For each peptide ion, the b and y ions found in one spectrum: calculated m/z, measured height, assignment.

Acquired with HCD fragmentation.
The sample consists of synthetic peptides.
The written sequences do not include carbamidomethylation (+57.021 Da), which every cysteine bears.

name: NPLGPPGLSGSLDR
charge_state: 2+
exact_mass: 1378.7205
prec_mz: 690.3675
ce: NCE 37
MZ: [175.119, 212.103, 290.146, 325.187, 382.208, 451.241, 490.262, 499.767, 547.283, 633.336, 634.315, 747.400, 804.421, 901.474, 998.527, 1055.548, 1168.632]
int: [280, 230, 40, 210, 60, 180, 20, 480, 70, 20, 160, 70, 200, 559, 609, 999, 150]
ion: ["y1", "b2", "y2", "b3", "b4", "y9^2", "y4", "y10^2", "y5", "b7", "y6", "y7", "y8", "y9", "y10", "y11", "y12"]

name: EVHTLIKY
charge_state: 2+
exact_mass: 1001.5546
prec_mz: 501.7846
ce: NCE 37
MZ: [182.081, 310.176, 366.177, 387.729, 467.225, 580.309, 693.393, 774.451]
int: [999, 789, 440, 80, 380, 220, 100, 80]
ion: ["y1", "y2", "b3", "y6^2", "b4", "b5", "b6", "y6"]

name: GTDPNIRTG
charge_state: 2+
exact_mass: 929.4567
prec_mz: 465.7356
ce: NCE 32
MZ: [159.076, 177.087, 274.103, 329.188, 333.188, 377.696, 386.701, 446.272, 560.315, 657.368, 754.384, 772.395]
int: [80, 30, 20, 360, 130, 10, 30, 110, 290, 999, 10, 160]
ion: ["b2", "y2", "b3", "y6^2", "y3", "b7^2", "y7^2", "y4", "y5", "y6", "b7", "y7"]

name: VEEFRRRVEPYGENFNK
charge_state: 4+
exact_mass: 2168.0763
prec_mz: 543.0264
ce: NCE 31
MZ: [147.113, 229.118, 261.156, 261.637, 325.182, 358.205, 401.219, 408.224, 409.219, 433.570, 484.727, 487.270, 487.925, 506.932, 522.267, 536.804, 549.946, 555.625, 587.960, 601.325, 604.648, 636.983, 647.662, 649.852, 651.310, 674.998, 690.677, 708.331, 731.383, 759.894, 824.416, 832.934, 871.394, 881.437, 954.971, 968.447]
int: [300, 50, 190, 10, 40, 40, 789, 80, 30, 130, 50, 20, 210, 180, 170, 20, 569, 70, 999, 160, 50, 160, 40, 20, 50, 250, 80, 160, 110, 70, 150, 20, 20, 380, 40, 100]
ion: ["y1", "b2", "y2", "y4^2", "b7^3", "b8^3", "b9^3", "y3", "b6^2", "b10^3", "y8^2", "b7^2", "b11^3", "b12^3", "y4", "b8^2", "b13^3", "y13^3", "b14^3", "b9^2", "y14^3", "b15^3", "y15^3", "b10^2", "y5", "b16^3", "y16^3", "y6", "b11^2", "b12^2", "b13^2", "y13^2", "y7", "b14^2", "b15^2", "y8"]

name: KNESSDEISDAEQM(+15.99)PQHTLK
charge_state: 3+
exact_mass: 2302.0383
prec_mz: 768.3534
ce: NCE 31
MZ: [147.113, 243.145, 260.197, 361.245, 362.211, 372.188, 395.664, 435.729, 452.206, 495.722, 498.303, 499.758, 546.252, 553.236, 588.754, 599.798, 653.276, 661.279, 700.827, 723.415, 757.369, 790.321, 870.450, 903.405, 966.436, 971.908, 990.437, 998.509, 1030.958, 1078.974, 1087.979, 1105.464, 1127.551, 1176.501, 1198.589, 1305.544, 1313.615, 1400.647, 1433.603]
int: [225, 75, 100, 187, 162, 62, 75, 50, 37, 50, 187, 75, 37, 87, 62, 100, 50, 225, 87, 999, 62, 524, 250, 325, 75, 50, 125, 150, 62, 50, 100, 287, 100, 175, 75, 187, 50, 87, 37]
ion: ["y1", "b2", "y2", "y3", "y6^2", "b3", "b7^2", "y7^2", "b8^2", "b9^2", "y4", "y8^2", "b5", "b10^2", "b11^2", "y10^2", "b12^2", "b6", "y12^2", "y6", "y13^2", "b7", "y7", "b8", "y17^2", "b17^2", "b9", "y8", "y18^2", "b19^2", "y19^2", "b10", "y9", "b11", "y10", "b12", "y11", "y12", "b13"]

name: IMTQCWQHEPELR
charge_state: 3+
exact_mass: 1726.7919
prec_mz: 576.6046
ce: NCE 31
MZ: [175.119, 245.132, 288.203, 390.704, 514.298, 547.773, 627.788, 643.341, 691.817, 742.341, 780.400, 807.861, 908.458, 1094.538, 1254.568]
int: [140, 130, 100, 20, 450, 70, 290, 200, 80, 999, 290, 420, 120, 90, 80]
ion: ["y1", "b2", "y2", "y6^2", "y4", "y8^2", "y9^2", "y5", "y10^2", "y11^2", "y6", "y12^2", "y7", "y8", "y9"]

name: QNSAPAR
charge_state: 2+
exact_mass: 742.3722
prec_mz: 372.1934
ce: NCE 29
MZ: [175.119, 243.109, 246.156, 343.209, 414.246, 501.278, 615.321]
int: [260, 20, 90, 999, 210, 500, 150]
ion: ["y1", "b2", "y2", "y3", "y4", "y5", "y6"]

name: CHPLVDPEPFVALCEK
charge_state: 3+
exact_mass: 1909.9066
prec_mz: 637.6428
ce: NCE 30
MZ: [147.113, 276.155, 298.097, 361.668, 395.150, 410.195, 436.186, 474.716, 482.252, 508.234, 523.242, 549.270, 595.300, 596.776, 607.302, 620.307, 719.376, 722.329, 818.387, 819.382, 866.444, 948.424, 963.497, 1092.539, 1192.546]
int: [70, 50, 380, 80, 40, 150, 230, 50, 949, 160, 80, 220, 10, 20, 340, 599, 649, 999, 10, 110, 350, 649, 929, 10, 50]
ion: ["y1", "y2", "b2", "b6^2", "b3", "b7^2", "y3", "b8^2", "y8^2", "b4", "b9^2", "y4", "y10^2", "b10^2", "b5", "y5", "y6", "b6", "b14^2", "b7", "y7", "b8", "y8", "y9", "b10"]

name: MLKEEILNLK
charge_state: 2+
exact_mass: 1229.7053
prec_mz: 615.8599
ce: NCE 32
MZ: [147.113, 245.132, 260.197, 373.227, 374.240, 486.265, 487.324, 493.798, 502.269, 550.340, 600.408, 631.312, 729.451, 744.396, 857.480, 858.493, 971.523, 986.588, 1084.607, 1099.672]
int: [240, 170, 180, 40, 270, 20, 250, 999, 150, 240, 200, 70, 390, 90, 80, 879, 70, 589, 30, 120]
ion: ["y1", "b2", "y2", "b3", "y3", "b8^2", "y4", "y8^2", "b4", "y9^2", "y5", "b5", "y6", "b6", "b7", "y7", "b8", "y8", "b9", "y9"]

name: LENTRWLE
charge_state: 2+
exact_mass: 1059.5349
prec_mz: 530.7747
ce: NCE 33
MZ: [148.060, 243.134, 261.145, 307.666, 357.177, 400.706, 603.325, 614.326, 704.373, 800.405, 818.416, 913.489, 947.458]
int: [130, 230, 40, 10, 10, 20, 60, 170, 120, 220, 999, 70, 400]
ion: ["y1", "b2", "y2", "b5^2", "b3", "b6^2", "y4", "b5", "y5", "b6", "y6", "b7", "y7"]

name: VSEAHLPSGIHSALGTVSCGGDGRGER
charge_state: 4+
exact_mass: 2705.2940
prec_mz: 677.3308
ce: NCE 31
MZ: [175.119, 187.108, 287.656, 387.187, 524.246, 525.723, 564.793, 572.601, 574.306, 575.257, 608.309, 625.781, 635.316, 637.330, 643.828, 654.292, 658.313, 673.330, 690.664, 700.370, 710.833, 728.359, 746.354, 774.045, 789.868, 858.398, 878.437, 991.521, 1035.493]
int: [187, 125, 500, 62, 312, 125, 250, 437, 187, 62, 250, 187, 187, 500, 250, 749, 62, 687, 999, 187, 500, 437, 500, 125, 999, 250, 125, 312, 375]
ion: ["y1", "b2", "y5^2", "b4", "b5", "y10^2", "b11^2", "y17^3", "y5", "y11^2", "b12^2", "y12^2", "b19^3", "b6", "b13^2", "y13^2", "y20^3", "b21^3", "y21^3", "b14^2", "y14^2", "y22^3", "y7", "y23^3", "y16^2", "y17^2", "b9", "b10", "y21^2"]

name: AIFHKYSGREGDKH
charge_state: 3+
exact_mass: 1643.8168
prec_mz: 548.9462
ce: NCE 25
MZ: [156.077, 284.172, 588.791, 657.321, 681.333, 730.855, 745.381]
int: [874, 125, 125, 187, 500, 250, 999]
ion: ["y1", "y2", "y10^2", "y11^2", "b12^2", "y12^2", "b13^2"]

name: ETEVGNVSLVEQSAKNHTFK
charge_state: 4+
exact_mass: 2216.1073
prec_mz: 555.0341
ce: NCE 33
MZ: [147.113, 231.098, 294.181, 360.140, 395.229, 430.226, 459.209, 466.751, 467.921, 516.230, 530.780, 532.288, 595.302, 630.273, 644.836, 646.331, 701.378, 729.341, 744.894, 774.426, 794.428, 843.421, 845.463, 851.450, 879.960, 929.495, 932.495, 1044.540, 1060.553, 1189.596, 1288.664]
int: [140, 100, 180, 120, 100, 20, 50, 50, 20, 60, 120, 100, 440, 190, 829, 200, 609, 50, 999, 100, 130, 10, 120, 20, 90, 20, 260, 50, 90, 140, 20]
ion: ["y1", "b2", "y2", "b3", "y3", "y11^3", "b4", "y8^2", "y12^3", "b5", "y9^2", "y4", "y10^2", "b6", "y11^2", "y5", "y12^2", "b7", "y13^2", "y6", "y14^2", "b16^2", "y7", "y15^2", "y16^2", "y17^2", "y8", "y19^2", "y9", "y10", "y11"]

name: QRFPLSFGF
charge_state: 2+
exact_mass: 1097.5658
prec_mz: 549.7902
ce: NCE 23
MZ: [166.086, 223.108, 265.148, 285.167, 365.206, 370.176, 432.235, 438.740, 457.208, 467.251, 529.288, 570.292, 642.372, 667.345, 729.404, 814.413, 876.473, 933.494, 970.515]
int: [490, 999, 10, 110, 70, 410, 170, 170, 190, 619, 20, 20, 450, 150, 679, 140, 909, 539, 20]
ion: ["y1", "y2", "b4^2", "b2", "b6^2", "y3", "b3", "b7^2", "y4", "b8^2", "b4", "y5", "b5", "y6", "b6", "y7", "b7", "b8", "y8"]